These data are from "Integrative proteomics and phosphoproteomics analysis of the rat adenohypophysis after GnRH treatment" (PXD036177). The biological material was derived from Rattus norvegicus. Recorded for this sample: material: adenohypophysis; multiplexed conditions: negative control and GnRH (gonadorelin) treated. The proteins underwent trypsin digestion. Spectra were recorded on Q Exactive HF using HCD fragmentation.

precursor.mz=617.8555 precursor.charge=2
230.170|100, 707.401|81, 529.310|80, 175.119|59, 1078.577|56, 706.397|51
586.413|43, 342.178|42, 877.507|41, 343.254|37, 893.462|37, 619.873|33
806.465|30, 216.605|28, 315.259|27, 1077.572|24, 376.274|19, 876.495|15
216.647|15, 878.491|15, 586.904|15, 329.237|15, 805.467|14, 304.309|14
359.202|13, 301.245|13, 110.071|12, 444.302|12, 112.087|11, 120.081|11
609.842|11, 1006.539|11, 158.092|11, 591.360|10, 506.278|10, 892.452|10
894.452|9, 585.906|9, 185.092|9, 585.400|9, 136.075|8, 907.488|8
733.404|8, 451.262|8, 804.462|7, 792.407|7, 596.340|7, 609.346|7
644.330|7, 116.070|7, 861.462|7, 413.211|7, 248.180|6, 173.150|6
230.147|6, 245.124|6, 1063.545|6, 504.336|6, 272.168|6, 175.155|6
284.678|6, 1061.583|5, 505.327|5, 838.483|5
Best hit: (+229.16)-ITFDVAPSR
Conf.: confident, 99%
Modifications: a TMT 6/10/11-plex tag on the N-terminus; Formula: C53[13C]4H92N13[15N]O16; Explained intensity: 43%; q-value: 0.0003; Source protein: Nodal modulator 1 (Nomo1, D3ZSA9); Protein positions: 292-300; Organism: Rattus norvegicus; Measured neutral mass: 1233.696 Da; Order not fixed by the main ion series: P7-S8
Fragment annotation: 112.087 imm. R-NH3, 120.081 imm. F, 158.092 y1-NH3, 175.119 y1, 230.170 intact tag, 245.124 y2-NH3, 315.259 a1, 342.178 y3-NH3, 343.254 b1, 359.202 y3, 413.211 y4-NH3, 444.302 b2, 529.310 y5, 609.346 precursor-NH3^2, 644.330 y6, 706.397 b4, 805.467 b5, 876.495 b6, 892.452 y8